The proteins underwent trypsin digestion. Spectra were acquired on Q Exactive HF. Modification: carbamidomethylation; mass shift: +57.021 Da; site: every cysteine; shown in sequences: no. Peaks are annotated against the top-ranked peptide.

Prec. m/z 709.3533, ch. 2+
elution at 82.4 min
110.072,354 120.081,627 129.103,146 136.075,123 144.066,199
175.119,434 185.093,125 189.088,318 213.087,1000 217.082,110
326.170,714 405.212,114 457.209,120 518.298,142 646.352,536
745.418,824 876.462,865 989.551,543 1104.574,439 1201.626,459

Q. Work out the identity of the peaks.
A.
175.119,y1
405.212,y3
518.298,y4
646.352,y5
745.418,y6
876.462,y7
989.551,y8
1104.574,y9
1201.626,y10
217.082,b2
189.088,a2
185.093,internal PD-CO
213.087,internal PD
326.170,internal PDL
457.209,internal PDLM

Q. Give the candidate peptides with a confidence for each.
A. DTPDLMVQLTER (0.99)